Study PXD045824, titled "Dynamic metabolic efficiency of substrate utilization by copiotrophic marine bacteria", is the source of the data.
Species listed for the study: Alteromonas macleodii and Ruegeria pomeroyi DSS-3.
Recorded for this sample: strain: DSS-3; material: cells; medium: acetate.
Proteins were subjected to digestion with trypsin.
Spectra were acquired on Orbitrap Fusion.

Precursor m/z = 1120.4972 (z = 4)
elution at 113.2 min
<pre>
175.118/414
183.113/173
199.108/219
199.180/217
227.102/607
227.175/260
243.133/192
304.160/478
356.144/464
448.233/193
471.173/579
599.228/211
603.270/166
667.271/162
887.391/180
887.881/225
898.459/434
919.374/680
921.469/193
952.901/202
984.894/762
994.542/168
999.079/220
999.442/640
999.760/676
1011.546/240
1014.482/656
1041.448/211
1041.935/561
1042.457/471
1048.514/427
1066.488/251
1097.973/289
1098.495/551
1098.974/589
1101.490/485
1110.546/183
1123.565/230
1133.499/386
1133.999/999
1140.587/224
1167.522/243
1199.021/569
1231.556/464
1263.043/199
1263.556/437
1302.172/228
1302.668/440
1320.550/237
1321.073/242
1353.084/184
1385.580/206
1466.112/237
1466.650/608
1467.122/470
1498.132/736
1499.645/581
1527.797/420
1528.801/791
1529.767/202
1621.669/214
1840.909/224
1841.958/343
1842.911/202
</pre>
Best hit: LIEANQTQIEVDEPEEDQMALLMGAESDRPVEDDM(+15.99)SEER via the M+1 peak
Confidence in the match: probable
Formula: C182H293N49O76S3; Calculated monoisotopic mass: 4476.9731 Da; Source protein: DNA-directed RNA polymerase subunit omega (rpoZ, Q5LNK0); Taxon: Ruegeria pomeroyi; Neutral mass: 4477.960 Da (M+1 peak); Order taken from the database: E3-Q8, V11-E13, P14-E16, G24-D34, M35-E37
What each peak is:
m/z 175.12: y1
m/z 199.18: a2
m/z 227.18: b2
m/z 304.16: y2
m/z 356.14: internal-EPE
m/z 471.17: internal-DEPE
m/z 599.23: internal-PEEDQ
m/z 603.27: y5-CH4SO
m/z 667.27: y5
m/z 898.46: b8
m/z 919.37: y16++
m/z 952.90: y17-CH4SO++
m/z 984.89: y17++
m/z 999.08: y26+++
m/z 1011.55: b9
m/z 1041.45: y18++
m/z 1097.97: y19++
m/z 1123.57: b10-NH3
m/z 1133.50: y20++
m/z 1134.00: y20++ 13C
m/z 1140.59: b10
m/z 1199.02: y21++
m/z 1263.04: y22++
m/z 1320.55: y23++
m/z 1498.13: y26++